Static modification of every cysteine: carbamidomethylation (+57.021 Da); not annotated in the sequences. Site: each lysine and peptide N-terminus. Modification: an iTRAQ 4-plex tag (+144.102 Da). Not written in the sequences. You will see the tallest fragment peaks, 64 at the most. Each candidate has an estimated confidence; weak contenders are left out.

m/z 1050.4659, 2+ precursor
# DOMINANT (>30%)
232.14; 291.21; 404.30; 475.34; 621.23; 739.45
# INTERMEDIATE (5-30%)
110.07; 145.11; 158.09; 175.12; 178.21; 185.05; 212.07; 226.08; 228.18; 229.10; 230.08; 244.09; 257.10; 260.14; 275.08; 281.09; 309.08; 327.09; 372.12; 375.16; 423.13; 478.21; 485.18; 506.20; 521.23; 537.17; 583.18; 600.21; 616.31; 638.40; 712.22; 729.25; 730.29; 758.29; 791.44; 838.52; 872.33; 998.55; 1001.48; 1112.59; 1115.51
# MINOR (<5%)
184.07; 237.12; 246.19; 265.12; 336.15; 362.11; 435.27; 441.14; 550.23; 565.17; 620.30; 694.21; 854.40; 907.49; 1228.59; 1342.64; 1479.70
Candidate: DDMDHNLNFFSVSSDGR (firm)
Modifications: only the fixed ones
Elemental formula: C85[13C]3H130N25[15N]O32S
Intensity explained: 27%
Backbone bonds with an ion: 13 of 16
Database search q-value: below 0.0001
Precursor neutral mass: 2098.917 Da
Interpreted peaks:
ion	m/z
imm(H)	110.07
tag ion	145.11
y1-17	158.09
y1	175.12
y2	232.14
b1	260.14
b2	375.16
a3	478.21
b3	506.20
y5	521.23
b8^2	550.23
y6	620.30
b4	621.23
a5	730.29
b5	758.29
y8	854.40
b6	872.33
y10	1115.51
y11	1228.59
y12	1342.64
y13	1479.70

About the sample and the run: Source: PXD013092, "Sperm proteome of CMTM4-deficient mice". Sample source (organism): Mus musculus. For digestion, trypsin was used. The measurements were made on Q Exactive.